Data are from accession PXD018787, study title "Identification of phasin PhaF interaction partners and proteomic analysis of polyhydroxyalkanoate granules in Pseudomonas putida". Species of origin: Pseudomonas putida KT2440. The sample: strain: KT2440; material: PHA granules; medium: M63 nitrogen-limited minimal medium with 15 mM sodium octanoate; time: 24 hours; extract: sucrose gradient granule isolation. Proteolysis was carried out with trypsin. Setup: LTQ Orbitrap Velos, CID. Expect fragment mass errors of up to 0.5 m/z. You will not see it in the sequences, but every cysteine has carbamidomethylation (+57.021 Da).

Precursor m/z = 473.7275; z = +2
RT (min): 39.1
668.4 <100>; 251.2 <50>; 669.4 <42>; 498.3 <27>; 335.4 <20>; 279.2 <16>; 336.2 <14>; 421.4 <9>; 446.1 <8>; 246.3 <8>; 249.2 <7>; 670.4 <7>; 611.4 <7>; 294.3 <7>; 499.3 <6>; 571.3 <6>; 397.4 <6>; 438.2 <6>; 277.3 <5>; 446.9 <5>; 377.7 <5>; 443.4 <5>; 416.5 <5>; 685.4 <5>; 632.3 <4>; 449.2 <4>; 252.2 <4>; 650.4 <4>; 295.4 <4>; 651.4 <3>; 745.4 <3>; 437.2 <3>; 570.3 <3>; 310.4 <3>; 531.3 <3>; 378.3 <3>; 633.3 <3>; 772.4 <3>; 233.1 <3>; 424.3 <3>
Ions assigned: y2 310.4; y3 397.4; y4 498.3; y5 611.4; y6 668.4; b2 279.2; b4 449.2; y6-H2O 650.4; a2 251.2; a7 772.4; y4 isotope 499.3; y6 isotope 669.4
Match: DYGLTSYK
Chance of being right: 99%
Other possibilities: none found
Mods: none
Molecular formula: C43H63N9O15
Monoisotopic mass: 945.4444 Da
Error: -4.1 ppm
Explained intensity: 62%
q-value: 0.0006
Observed mass: 945.440 Da
Residues the ladder does not order: D1-Y2, Y7-K8